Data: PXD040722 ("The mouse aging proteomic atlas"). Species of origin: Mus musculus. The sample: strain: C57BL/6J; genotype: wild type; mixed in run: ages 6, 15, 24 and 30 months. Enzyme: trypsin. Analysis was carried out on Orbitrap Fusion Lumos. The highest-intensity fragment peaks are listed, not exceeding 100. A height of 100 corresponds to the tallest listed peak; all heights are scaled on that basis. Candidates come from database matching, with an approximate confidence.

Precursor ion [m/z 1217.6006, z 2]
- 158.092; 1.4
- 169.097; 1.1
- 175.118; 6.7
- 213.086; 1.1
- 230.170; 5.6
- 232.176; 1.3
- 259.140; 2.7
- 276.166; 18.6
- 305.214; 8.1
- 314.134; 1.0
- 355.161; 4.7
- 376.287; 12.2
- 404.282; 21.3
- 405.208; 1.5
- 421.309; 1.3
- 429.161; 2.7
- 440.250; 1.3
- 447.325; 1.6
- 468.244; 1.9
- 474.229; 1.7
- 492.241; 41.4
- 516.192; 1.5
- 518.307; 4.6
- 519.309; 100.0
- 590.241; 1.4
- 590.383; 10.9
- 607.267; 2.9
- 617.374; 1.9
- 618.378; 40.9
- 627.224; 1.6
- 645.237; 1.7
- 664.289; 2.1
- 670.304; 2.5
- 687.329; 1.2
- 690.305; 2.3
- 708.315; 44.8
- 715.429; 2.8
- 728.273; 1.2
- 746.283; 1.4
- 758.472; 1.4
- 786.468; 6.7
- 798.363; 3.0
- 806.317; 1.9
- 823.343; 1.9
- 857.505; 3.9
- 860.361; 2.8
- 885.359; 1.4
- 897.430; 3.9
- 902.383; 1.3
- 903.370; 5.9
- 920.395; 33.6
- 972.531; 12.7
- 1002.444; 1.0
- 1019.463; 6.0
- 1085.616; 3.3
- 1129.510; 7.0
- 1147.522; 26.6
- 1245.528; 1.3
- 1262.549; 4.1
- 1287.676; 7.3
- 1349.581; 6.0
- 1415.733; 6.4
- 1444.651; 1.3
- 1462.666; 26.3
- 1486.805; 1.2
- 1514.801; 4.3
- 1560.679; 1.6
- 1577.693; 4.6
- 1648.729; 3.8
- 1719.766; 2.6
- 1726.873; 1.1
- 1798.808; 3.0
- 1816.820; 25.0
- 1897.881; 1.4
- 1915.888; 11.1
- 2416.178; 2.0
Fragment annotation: y1 +R at 175.118, y2 +T at 276.166, y3 +E at 405.208, y4 +S at 492.241, y5 +D at 607.267, y6 +T at 708.315, y7 +D at 823.343, y8 +P at 920.395, y9 +V at 1019.463, y10 +Q at 1147.522, y11 +D at 1262.549, y12 +S at 1349.581, y13 +L at 1462.666, y14 +D at 1577.693, y15 +A at 1648.729, y16 +A at 1719.766, y17 +P at 1816.820, y18 +V at 1915.888, b1 +[TMTpro]-V at 404.282, b2 +D at 519.309, b3 +V at 618.378, b4 +P at 715.429, b5 +A at 786.468, b6 +A at 857.505, b7 +D at 972.531, b8 +L at 1085.616, b10 +SD at 1287.676, b11 +Q at 1415.733, b12 +V at 1514.801, b14 +PD at 1726.873, y1-17 at 158.092, y2-17 at 259.140, y4-18 at 474.229, y5-17 at 590.241, y6-18 at 690.305, y7-17 at 806.317, y8-18 at 902.383, y8-17 at 903.370, y9-17 at 1002.444, y10-18 at 1129.510, y11-17 at 1245.528, y13-18 at 1444.651, y17-18 at 1798.808, y18-18 at 1897.881, a1 at 376.287, a3 at 590.383, a5 at 758.472, a12 at 1486.805, int. PA at 169.097, int. PD at 213.086, int. PDT at 314.134, int. PAAD at 355.161, int. PDTD at 429.161, int. PAADL at 468.244, int. PDTDS at 516.192, int. PDTDSE at 645.237, tag ion at 305.214
Possible sequences:
1. [TMTpro]-VDVPAADLSDQVPDTDSETR: firm, 99%
PTMs: a TMTpro tag on the N-terminus | Chemical formula: C95[13C]7H165N25[15N]2O41 | Mass error: +1.4 ppm | Share of listed intensity explained: 93% | Taxon: Mus musculus | Neutral mass: 2433.187 Da